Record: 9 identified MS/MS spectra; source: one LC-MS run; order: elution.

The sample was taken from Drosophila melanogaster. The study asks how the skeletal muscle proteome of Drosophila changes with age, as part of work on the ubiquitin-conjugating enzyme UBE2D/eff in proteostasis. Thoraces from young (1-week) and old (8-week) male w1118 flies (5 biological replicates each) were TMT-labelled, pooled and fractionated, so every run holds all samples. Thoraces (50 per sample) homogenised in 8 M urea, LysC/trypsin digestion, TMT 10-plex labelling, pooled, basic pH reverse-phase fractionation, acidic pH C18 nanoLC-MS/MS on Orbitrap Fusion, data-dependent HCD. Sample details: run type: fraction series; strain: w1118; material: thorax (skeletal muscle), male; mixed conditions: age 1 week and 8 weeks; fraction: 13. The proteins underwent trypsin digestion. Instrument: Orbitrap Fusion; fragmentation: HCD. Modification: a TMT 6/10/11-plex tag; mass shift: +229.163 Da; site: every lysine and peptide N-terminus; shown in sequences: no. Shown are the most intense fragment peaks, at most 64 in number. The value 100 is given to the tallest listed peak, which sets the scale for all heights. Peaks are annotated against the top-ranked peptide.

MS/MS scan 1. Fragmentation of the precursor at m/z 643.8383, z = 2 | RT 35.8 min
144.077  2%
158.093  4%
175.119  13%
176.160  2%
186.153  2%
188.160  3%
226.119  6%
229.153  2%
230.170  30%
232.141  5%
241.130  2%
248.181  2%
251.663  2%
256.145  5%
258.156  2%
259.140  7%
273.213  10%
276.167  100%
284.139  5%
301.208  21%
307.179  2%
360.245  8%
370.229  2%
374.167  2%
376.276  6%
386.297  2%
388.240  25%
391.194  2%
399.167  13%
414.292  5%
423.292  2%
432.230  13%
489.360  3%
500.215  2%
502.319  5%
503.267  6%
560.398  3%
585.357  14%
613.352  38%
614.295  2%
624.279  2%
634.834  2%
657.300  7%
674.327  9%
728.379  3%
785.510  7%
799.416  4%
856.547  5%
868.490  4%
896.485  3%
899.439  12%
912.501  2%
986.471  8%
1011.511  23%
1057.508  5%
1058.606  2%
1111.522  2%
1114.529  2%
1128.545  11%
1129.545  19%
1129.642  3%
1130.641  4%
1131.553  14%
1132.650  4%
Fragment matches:
175.119	y1
276.167	y2
391.194	y3
674.327	y5
899.439	y7
986.471	y8
301.208	b1
388.240	b2
613.352	b4
896.485	b6
1011.511	b7
158.093	y1-17
258.156	y2-18
259.140	y2-17
374.167	y3-17
657.300	y5-17
370.229	b2-18
273.213	a1
360.245	a2
585.357	a4
868.490	a6
634.834	precursor-18^2+
226.119	int(PQ)
256.145	int(PW-28)
284.139	int(PW)
399.167	int(PWD)
500.215	int(PWDT)
624.279	int(PQPWD)
230.170	cleaved tag
Best candidate: ASPQPWDTR (99%)

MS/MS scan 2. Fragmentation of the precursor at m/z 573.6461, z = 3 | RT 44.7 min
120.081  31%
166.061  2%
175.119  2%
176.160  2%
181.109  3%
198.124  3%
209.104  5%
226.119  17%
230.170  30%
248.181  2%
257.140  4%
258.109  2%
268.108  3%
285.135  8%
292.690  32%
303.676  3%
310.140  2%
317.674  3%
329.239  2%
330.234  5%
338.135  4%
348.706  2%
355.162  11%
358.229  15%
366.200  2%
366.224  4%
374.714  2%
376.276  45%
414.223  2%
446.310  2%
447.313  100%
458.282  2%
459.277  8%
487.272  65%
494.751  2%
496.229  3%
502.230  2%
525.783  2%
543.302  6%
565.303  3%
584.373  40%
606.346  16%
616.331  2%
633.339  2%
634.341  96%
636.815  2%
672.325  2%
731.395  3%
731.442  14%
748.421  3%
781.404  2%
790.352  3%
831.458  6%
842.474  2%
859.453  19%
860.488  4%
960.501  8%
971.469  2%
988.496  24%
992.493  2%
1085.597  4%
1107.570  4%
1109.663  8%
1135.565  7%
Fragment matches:
376.276	y1
447.313	y2
584.373	y3
292.690	y3^2+
731.442	y4
366.224	y4^2+
860.488	y5
1085.597	y7
543.302	y7^2+
358.229	b1
487.272	b2
634.341	b3
731.395	b4
859.453	b5
988.496	b6
1135.565	b7
636.815	b8^2+
842.474	y5-18
616.331	b3-18
971.469	b6-17
330.234	a1
459.277	a2
606.346	a3
831.458	a5
960.501	a6
1107.570	a7
181.109	int(HA-28)
198.124	int(PQ-28)
209.104	int(HA)
226.119	int(PQ)
257.140	int(FH-28)
258.109	int(QE)
285.135	int(FH)
355.162	int(PQE)
502.230	int(EFPQ)
120.081	imm F
230.170	cleaved tag
Best candidate: QEFPQEFHAK (99%)

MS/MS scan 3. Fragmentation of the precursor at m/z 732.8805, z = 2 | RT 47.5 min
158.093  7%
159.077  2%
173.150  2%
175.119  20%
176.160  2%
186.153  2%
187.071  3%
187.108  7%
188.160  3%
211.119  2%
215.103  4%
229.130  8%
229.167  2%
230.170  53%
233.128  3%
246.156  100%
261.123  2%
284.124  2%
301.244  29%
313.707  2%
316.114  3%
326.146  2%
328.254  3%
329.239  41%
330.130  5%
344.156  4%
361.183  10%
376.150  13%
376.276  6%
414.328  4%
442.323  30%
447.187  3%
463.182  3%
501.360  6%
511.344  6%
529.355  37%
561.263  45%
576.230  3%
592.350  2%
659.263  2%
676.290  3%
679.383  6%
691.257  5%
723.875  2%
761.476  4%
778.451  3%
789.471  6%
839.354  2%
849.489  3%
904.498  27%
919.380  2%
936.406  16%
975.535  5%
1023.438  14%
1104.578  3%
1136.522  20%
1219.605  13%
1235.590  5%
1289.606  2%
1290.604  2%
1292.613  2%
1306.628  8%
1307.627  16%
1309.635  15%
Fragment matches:
175.119	y1
246.156	y2
361.183	y3
561.263	y5
676.290	y6
839.354	y7
936.406	y8
1023.438	y9
1136.522	y10
329.239	b1
442.323	b2
529.355	b3
789.471	b5
904.498	b6
975.535	b7
1104.578	b8
1219.605	b9
158.093	y1-17
229.130	y2-17
344.156	y3-17
659.263	y6-17
919.380	y8-17
511.344	b3-18
301.244	a1
414.328	a2
501.360	a3
761.476	a5
723.875	precursor-18^2+
159.077	int(DA-28)
187.071	int(DA)
233.128	int(PY-28)
261.123	int(PY)
316.114	int(DAE)
376.150	int(PYD)
447.187	int(PYDA)
463.182	int(SPYD)
576.230	int(PYDAE)
691.257	int(PYDAED)
230.170	cleaved tag
Best candidate: VLSPYDAEDAR (99%)

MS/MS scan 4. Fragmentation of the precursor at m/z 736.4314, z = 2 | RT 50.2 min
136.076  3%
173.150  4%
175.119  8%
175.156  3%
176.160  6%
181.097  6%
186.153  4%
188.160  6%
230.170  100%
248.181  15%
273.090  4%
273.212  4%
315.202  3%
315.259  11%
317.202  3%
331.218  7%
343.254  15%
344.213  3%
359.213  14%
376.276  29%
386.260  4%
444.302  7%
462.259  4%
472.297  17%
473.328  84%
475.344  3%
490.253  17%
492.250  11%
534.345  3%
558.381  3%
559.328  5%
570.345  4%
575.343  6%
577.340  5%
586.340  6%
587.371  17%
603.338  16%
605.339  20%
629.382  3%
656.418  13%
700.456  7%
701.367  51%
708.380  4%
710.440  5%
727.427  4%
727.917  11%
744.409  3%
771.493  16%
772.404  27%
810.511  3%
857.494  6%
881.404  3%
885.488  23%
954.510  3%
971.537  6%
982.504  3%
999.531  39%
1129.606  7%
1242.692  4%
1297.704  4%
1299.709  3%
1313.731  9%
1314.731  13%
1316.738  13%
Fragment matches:
376.276	y1
473.328	y2
587.371	y3
700.456	y4
771.493	y5
1129.606	y8
343.254	b1
472.297	b2
586.340	b3
701.367	b4
772.404	b5
885.488	b6
999.531	b7
570.345	y3-17
982.504	b7-17
315.259	a1
444.302	a2
744.409	a5
857.494	a6
971.537	a7
727.427	precursor-18^2+
727.917	precursor-17^2+
230.170	cleaved tag
Best candidate: LENDALNPK (99%)

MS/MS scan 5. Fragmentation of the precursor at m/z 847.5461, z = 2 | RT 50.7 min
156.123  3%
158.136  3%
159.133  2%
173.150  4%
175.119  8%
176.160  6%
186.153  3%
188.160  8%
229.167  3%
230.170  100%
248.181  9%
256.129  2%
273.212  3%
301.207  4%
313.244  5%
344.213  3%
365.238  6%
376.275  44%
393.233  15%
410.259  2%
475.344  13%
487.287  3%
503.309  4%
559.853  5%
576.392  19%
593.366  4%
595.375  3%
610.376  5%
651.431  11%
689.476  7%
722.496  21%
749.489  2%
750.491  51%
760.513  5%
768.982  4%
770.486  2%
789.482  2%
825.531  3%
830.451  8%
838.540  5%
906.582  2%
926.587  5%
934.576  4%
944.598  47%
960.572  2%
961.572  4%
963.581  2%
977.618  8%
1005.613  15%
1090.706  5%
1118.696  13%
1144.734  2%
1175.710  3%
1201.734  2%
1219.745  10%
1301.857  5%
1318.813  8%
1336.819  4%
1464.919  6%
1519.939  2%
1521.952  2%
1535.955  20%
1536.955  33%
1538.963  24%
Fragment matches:
376.275	y1
475.344	y2
576.392	y3
689.476	y4
760.513	y5
944.598	y7
1301.857	y8
651.431	y8^2+
393.233	b1
750.491	b2
934.576	b4
1005.613	b5
503.309	b5^2+
1118.696	b6
559.853	b6^2+
1219.745	b7
610.376	b7^2+
1318.813	b8
926.587	y7-18
1201.734	b7-18
365.238	a1
722.496	a2
906.582	a4
977.618	a5
1090.706	a6
838.540	precursor-18^2+
256.129	int(PSA)
230.170	cleaved tag
Best candidate: YKPSAITVK (99%)

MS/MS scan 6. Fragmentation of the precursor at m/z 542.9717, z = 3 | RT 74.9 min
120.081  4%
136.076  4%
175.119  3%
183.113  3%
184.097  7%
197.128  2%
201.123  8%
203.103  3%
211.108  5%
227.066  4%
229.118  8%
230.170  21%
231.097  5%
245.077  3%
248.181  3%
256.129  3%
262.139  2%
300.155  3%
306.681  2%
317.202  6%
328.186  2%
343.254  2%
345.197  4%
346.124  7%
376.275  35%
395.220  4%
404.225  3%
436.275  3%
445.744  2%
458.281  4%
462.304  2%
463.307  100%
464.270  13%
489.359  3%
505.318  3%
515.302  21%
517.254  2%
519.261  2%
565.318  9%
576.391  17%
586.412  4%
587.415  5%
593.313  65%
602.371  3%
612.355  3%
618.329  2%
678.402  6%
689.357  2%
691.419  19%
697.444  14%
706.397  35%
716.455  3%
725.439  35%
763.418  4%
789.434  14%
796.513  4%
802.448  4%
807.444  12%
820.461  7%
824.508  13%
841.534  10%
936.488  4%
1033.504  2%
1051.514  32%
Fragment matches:
376.275	y1
463.307	y2
576.391	y3
691.419	y4
820.461	y5
317.202	b1
464.270	b2
593.313	b3
706.397	b4
807.444	b5
936.488	b6
1051.514	b7
802.448	y5-18
789.434	b5-18
1033.504	b7-18
436.275	a2
565.318	a3
678.402	a4
183.113	int(IS-18)
201.123	int(IS)
203.103	int(TE-28)
227.066	int(ED-18)
229.118	int(DI)
231.097	int(TE)
245.077	int(ED)
346.124	int(TED)
120.081	imm F
230.170	cleaved tag
Best candidate: SFELTEDISK (99%)

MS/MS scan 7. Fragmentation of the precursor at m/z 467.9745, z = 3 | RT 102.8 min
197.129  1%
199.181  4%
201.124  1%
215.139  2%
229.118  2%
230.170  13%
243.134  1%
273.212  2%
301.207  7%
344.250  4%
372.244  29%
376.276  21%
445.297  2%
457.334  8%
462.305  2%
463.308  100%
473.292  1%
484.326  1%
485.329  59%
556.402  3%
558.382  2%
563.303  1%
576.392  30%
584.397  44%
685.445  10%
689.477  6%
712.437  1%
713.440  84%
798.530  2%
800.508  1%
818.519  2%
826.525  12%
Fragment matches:
376.276	y1
463.308	y2
576.392	y3
689.477	y4
818.519	y5
301.207	b1
372.244	b2
485.329	b3
584.397	b4
713.440	b5
826.525	b6
445.297	y2-18
558.382	y3-18
800.508	y5-18
273.212	a1
344.250	a2
457.334	a3
556.402	a4
685.445	a5
798.530	a6
201.124	int(IS)
215.139	int(EL-28)
229.118	int(VE)
243.134	int(EL)
230.170	cleaved tag
Best candidate: AAIVELISK (99%)

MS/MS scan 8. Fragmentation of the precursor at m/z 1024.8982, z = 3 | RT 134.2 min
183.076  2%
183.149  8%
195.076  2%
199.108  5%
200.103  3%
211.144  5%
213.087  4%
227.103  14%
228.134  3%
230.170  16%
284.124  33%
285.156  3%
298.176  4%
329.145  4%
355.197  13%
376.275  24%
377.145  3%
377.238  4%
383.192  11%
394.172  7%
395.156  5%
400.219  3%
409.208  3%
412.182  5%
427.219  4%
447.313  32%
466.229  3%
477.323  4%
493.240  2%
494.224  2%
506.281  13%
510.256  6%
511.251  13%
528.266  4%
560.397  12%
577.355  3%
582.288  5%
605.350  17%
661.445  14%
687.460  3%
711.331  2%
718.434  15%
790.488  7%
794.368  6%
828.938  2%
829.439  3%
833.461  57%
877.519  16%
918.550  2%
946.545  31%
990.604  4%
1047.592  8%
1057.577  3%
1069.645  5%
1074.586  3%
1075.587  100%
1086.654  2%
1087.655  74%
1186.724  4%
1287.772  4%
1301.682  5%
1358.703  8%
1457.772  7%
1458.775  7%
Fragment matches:
376.275	y1
447.313	y2
560.397	y3
661.445	y4
790.488	y5
877.519	y6
990.604	y7
1087.655	y8
1186.724	y9
1287.772	y10
377.238	b1
506.281	b2
605.350	b3
718.434	b4
833.461	b5
946.545	b6
1075.587	b7
1301.682	b9
1358.703	b10
1457.772	b11
1069.645	y8-18
1057.577	b7-18
577.355	a3
918.550	a6
1047.592	a7
183.149	int(PL-28)
199.108	int(EP-28)
200.103	int(QA)
211.144	int(PL)
227.103	int(EP)
228.134	int(VQ)
284.124	int(PEG)
285.156	int(GVQ)
298.176	int(TVP)
329.145	int(QAE)
383.192	int(PEGV)
427.219	int(ETVP)
511.251	int(PEGVQ)
528.266	int(PLSET)
582.288	int(PEGVQA)
230.170	cleaved tag
1458.775	b11 M+1
Best candidate: FEVLDLEPEGVQAETVPLSETIAK (99%)

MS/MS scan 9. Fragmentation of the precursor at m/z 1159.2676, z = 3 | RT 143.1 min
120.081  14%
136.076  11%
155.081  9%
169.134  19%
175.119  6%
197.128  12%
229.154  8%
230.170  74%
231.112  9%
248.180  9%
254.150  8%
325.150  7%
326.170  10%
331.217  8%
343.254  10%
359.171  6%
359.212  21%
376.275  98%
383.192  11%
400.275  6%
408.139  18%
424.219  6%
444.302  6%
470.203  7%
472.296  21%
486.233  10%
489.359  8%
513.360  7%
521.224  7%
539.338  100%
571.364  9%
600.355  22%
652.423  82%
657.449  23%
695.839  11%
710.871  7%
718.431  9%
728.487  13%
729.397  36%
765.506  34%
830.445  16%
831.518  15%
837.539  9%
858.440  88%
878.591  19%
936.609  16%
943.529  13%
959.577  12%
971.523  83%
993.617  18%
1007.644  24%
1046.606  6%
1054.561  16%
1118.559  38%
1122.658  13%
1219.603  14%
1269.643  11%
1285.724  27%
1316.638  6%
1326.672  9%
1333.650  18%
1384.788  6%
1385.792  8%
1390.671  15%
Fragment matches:
376.275	y1
539.338	y2
652.423	y3
765.506	y4
878.591	y5
993.617	y6
1122.658	y7
1285.724	y8
1384.788	y9
359.212	b1
472.296	b2
600.355	b3
729.397	b4
858.440	b5
971.523	b6
1118.559	b7
1219.603	b8
1333.650	b9
1390.671	b10
1054.561	b7-64
1269.643	b9-64
1326.672	b10-64
331.217	a1
444.302	a2
830.445	a5
943.529	a6
155.081	int(GP)
169.134	int(PV-28)
197.128	int(PV)
254.150	int(GPV)
326.170	int(PVE)
383.192	int(GPVE)
408.139	int(YED)
521.224	int(YEDL)
120.081	imm F
136.076	imm Y
230.170	cleaved tag
1385.792	y9 M+1
Best candidate: EIQEEIM[Oxidation]TNGPVEGAFTVYEDLILYK (99%)